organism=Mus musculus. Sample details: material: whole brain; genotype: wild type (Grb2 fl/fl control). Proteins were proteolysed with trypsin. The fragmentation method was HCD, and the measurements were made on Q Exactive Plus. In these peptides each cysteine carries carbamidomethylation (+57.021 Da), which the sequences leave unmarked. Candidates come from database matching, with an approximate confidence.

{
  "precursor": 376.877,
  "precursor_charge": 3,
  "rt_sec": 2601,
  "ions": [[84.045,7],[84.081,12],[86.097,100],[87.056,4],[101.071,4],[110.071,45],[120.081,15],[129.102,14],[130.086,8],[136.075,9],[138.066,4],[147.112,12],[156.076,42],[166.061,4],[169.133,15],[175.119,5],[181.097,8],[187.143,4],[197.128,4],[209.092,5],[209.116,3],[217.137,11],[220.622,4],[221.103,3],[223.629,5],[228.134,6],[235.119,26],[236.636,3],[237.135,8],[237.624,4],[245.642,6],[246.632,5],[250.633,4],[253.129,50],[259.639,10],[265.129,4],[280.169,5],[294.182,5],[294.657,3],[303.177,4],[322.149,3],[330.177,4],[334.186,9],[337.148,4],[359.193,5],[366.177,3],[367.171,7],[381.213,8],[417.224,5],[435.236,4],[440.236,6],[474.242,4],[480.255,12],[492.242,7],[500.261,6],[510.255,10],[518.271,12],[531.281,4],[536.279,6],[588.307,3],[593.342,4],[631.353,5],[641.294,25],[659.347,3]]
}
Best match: TPIWITNQR, confident, 98%
Chemical formula: C51H81N15O14
Calculated monoisotopic mass: 1127.6087 Da
Cleavages seen: 5 of 8
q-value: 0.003
Taxon: Mus musculus
Neutral mass: 1127.609 Da
Peptide ends: one end was not made by the enzyme
Order not shown by the fragments: T1-W4
Fragment assignments:
- immonium L/I, 86.10
- b4-18, 480.26
- y4, 518.27
- y4^2, 259.64
- b2-18, 181.10
- immonium Q-17, 84.05
- y4-18, 500.26
- y1, 175.12
- y5, 631.35
- y3, 417.22
- b3-18, 294.18
- immonium N, 87.06
- y2, 303.18
- y4-18^2, 250.63
- b5-18, 593.34
- immonium Q, 101.07
- y3^2, 209.12